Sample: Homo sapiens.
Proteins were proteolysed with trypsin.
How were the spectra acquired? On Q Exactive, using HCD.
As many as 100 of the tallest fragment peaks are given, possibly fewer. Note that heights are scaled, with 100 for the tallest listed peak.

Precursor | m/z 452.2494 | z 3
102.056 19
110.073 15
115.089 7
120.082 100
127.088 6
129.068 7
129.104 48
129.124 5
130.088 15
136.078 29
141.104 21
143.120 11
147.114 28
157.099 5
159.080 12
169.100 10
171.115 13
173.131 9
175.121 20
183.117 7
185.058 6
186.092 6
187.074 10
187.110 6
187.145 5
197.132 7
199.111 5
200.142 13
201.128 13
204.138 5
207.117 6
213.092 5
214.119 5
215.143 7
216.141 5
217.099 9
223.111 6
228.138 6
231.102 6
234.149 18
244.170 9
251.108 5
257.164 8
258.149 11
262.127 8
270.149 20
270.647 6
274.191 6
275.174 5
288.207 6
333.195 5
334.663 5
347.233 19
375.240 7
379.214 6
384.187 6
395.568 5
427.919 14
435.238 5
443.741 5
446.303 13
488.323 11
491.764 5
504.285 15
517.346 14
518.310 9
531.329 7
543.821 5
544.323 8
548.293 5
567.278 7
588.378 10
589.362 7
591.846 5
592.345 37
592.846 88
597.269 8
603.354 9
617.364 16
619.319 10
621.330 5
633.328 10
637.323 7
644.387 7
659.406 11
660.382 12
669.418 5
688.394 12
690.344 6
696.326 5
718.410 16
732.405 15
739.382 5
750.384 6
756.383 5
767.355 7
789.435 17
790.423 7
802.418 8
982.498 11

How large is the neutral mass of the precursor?
Evaluating 3 × (m/z − 1.00728) gives 1353.726 Da.

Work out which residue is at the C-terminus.
Lysine (K).

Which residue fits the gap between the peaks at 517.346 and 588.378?
It works out to 71.032, which fits alanine (A) (residue mass 71.037).

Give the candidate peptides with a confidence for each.
VGHC(+57.02)LEAAAVLSK [99%]

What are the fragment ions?
147.114 → y1
234.149 → y2
347.233 → y3
446.303 → y4
517.346 → y5
588.378 → y6
659.406 → y7
157.099 → b2
567.278 → b5
696.326 → b6
767.355 → b7
384.187 → b7^2
130.088 → y1-17
215.143 → y4-17^2
619.319 → y12-18^2
129.104 → a2
102.056 → imm E
110.073 → imm H

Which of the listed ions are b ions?
b2, b5, b6 and b7.

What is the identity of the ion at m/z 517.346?
The signal at m/z 517.346 is annotated y5: the last 5 residues (AVLSK), charge 1+.